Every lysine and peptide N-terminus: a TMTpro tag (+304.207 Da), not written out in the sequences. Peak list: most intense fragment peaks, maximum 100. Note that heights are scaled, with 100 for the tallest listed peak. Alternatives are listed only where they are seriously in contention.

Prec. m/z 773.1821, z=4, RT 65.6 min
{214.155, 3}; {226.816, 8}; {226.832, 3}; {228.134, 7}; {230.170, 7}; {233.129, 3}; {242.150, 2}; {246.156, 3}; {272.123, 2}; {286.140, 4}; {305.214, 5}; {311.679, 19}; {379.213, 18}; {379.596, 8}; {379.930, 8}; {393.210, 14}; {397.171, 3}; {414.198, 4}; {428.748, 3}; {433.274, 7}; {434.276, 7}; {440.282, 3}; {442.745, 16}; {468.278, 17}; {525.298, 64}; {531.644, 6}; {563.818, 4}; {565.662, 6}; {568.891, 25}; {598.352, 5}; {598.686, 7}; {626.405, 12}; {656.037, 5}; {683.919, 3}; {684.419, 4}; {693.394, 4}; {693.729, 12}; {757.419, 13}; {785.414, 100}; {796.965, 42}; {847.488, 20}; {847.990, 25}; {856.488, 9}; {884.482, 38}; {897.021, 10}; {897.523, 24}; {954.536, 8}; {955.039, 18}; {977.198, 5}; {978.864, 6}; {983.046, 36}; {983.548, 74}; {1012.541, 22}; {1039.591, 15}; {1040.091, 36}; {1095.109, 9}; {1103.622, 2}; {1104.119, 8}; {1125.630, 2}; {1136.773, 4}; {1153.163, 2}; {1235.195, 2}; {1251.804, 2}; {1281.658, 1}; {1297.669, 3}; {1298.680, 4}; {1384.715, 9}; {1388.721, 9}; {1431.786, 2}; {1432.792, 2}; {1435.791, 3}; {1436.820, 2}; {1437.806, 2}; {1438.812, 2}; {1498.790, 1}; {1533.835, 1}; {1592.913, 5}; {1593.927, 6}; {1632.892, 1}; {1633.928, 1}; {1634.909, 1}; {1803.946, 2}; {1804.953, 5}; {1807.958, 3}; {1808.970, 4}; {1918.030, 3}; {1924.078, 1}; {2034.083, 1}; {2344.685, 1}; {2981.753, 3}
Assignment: YGPYVQLGDVTPEDDKPKR [0.99]
Elemental formula: C121[13C]21H224N28[15N]6O41 | Calculated mass: 3088.7015 Da | Matched intensity: 74% | Bond coverage: 13 of 18 | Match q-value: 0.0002 | Protein match: DNA topoisomerase 1 (topA, Q6MP96) | Precursor neutral mass: 3088.699 Da
Fragment matches: {"214.155": "internal-QL-28", "228.134": "internal-VQ", "242.150": "internal-QL", "272.123": "internal-GDV", "286.140": "internal-LGD", "305.214": "tag ion", "379.596": "y4^3", "379.930": "y4^3+i", "414.198": "internal-QLGD", "440.282": "a1", "468.278": "b1", "525.298": "b2", "531.644": "y8^3", "568.891": "y4^2", "598.352": "y10^3", "598.686": "y10^3+i", "626.405": "y5^2", "683.919": "y6^2", "684.419": "y6^2+i", "693.394": "y13^3", "757.419": "a4", "785.414": "b4", "796.965": "y8^2", "847.488": "y9^2", "847.990": "y9^2+i", "856.488": "a5", "884.482": "b5", "897.021": "y10^2", "954.536": "y11^2", "955.039": "y11^2+i", "983.046": "y12^2", "983.548": "y12^2+i", "1012.541": "b6", "1039.591": "y13^2", "1040.091": "y13^2+i", "1095.109": "y14-17^2", "1103.622": "y14^2", "1125.630": "b7", "1136.773": "y4", "1153.163": "y15^2", "1251.804": "y5", "1297.669": "b9", "1298.680": "b9+i", "1592.913": "y8", "1593.927": "y8+i"}

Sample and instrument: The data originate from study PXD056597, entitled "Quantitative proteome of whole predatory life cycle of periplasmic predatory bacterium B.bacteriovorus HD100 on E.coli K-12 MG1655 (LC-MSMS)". The sample was taken from Bdellovibrio bacteriovorus HD100. Sample details: strain: HD100 and K-12 MG1655; material: cell pellet; genotype: wild type; medium: Ca/HEPES buffer. Protease: trypsin. What were the spectra measured on? Orbitrap Fusion Lumos.